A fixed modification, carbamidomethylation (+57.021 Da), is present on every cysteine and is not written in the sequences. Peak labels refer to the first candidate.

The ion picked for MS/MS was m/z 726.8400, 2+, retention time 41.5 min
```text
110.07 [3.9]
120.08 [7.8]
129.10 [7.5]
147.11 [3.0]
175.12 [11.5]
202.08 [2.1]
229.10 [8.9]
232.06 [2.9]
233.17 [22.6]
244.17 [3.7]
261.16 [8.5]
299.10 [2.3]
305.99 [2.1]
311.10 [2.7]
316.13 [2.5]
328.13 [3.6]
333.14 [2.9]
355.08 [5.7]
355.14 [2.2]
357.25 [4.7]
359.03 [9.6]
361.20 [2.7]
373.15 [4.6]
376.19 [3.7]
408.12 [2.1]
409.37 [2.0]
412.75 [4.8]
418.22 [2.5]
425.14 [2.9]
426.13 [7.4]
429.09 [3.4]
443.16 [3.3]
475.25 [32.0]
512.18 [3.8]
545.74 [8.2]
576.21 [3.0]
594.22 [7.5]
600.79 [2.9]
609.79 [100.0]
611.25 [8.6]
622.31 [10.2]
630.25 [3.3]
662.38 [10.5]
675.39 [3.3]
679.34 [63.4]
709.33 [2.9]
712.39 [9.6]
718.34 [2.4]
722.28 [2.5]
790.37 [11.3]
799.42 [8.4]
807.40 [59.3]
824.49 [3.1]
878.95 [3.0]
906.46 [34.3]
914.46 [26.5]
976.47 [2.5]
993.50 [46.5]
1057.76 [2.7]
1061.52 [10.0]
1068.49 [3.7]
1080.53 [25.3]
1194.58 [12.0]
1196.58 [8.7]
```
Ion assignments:
m/z 175.12: y1
m/z 361.20: y2
m/z 418.22: y3
m/z 475.25: y4
m/z 622.31: y5
m/z 679.34: y6
m/z 807.40: y7
m/z 906.46: y8
m/z 993.50: y9
m/z 1080.53: y10
m/z 1194.58: y11
m/z 373.15: b4
m/z 790.37: y7-NH3
m/z 976.47: y9-NH3
m/z 355.14: b4-H2O
m/z 443.16: b5-NH3
m/z 202.08: int. SN
m/z 229.10: int. NN
m/z 316.13: int. SNN
m/z 120.08: immonium F
Top candidate: GSNNSSVQGFGGWR
Estimated probability: 99%
Chemical formula: C61H89N21O21; Theoretical neutral mass: 1451.6542 Da; Precursor error: +7.7 ppm; Intensity explained: 50%; Bond coverage: 11 of 13; Protein match: Nuclear pore complex protein Nup214 (NUP214, P35658); Residues: 2076-2089

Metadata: Source species: Homo sapiens. Spectra were acquired by HCD fragmentation.